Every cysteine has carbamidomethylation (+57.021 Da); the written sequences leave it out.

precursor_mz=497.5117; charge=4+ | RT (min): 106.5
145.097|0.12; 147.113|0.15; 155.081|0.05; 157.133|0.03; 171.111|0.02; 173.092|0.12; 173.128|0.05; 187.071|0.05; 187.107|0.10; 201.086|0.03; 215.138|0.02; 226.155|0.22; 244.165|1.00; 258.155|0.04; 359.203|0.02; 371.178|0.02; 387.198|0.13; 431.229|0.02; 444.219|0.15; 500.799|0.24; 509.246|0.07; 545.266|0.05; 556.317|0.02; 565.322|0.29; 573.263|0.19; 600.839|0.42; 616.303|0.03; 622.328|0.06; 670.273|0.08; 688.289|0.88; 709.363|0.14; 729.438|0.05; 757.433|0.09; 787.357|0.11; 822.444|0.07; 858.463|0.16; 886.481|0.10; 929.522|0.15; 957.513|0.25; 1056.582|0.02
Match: RTEGEDVAEARPIGYVPK, probability 99%
PTMs: none
Chemical formula: C86H139N25O29
Theoretical neutral mass: 1986.0171 Da
Precursor mass error: +0.3 ppm
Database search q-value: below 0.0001
Measured neutral mass: 1986.018 Da
Residues whose order the peaks leave open: R1-T2, A10-V16
Peak annotations:
mz,ion
147.113,y1
244.165,y2
500.799,y9++
565.322,y10++
600.839,y11++
258.155,b2
387.198,b3
444.219,b4
573.263,b5
688.289,b6
787.357,b7
226.155,y2-H2O
556.317,y10-H2O++
670.273,b6-H2O
359.203,a3
545.266,a5
171.111,int(VA)
173.092,int(AE-CO)
187.071,int(EG)
201.086,int(AE)
431.229,int(PIGY)

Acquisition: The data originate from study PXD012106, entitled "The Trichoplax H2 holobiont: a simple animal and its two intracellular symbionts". Sampled organism(s): Trichoplax sp. H2. Conditions of this sample: material: whole animals. The enzyme used for digestion was trypsin. For these measurements the instrument was Q Exactive and fragmentation was done by HCD.